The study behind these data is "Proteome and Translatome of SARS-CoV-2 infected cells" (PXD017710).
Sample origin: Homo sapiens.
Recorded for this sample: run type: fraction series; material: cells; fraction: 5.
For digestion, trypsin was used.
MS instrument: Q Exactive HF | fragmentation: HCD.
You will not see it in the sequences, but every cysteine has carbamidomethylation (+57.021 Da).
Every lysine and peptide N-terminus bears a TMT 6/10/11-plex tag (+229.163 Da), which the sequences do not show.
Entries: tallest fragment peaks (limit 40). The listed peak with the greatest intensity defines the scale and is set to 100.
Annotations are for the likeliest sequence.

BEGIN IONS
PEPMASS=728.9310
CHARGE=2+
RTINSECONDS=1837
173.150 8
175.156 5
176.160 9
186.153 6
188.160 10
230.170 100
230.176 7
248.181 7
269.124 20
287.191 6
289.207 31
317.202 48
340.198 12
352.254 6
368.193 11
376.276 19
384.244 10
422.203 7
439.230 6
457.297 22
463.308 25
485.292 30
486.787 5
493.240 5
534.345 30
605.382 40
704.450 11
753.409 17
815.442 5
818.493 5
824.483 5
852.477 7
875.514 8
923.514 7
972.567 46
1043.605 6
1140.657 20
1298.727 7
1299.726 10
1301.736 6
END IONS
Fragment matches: 230.170: intact tag, 269.124: internal-PGN, 289.207: a_1, 317.202: b_1, 368.193: internal-PGNV, 376.276: y_1, 439.230: internal-PGNVA, 457.297: a_3, 463.308: y_2, 485.292: b_3, 486.787: y_8^2, 534.345: y_3, 605.382: y_4, 704.450: y_5, 753.409: b_6, 818.493: y_6, 824.483: a_7, 852.477: b_7, 875.514: y_7, 923.514: b_8, 972.567: y_8, 1043.605: y_9, 1140.657: y_10
Best candidate: SPAPGNVAASK - confident, 99%
Formula: C58[13C]8H111N15[15N]2O19; Theoretical neutral mass: 1455.8451 Da; Share of listed intensity explained: 80%; Bond coverage: 10 of 10; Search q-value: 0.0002; Protein: Specifically androgen-regulated gene protein (SARG, Q9BW04); Residues: 429-439; Species: Homo sapiens; Observed mass: 1455.847 Da; Stretches of unproven order: none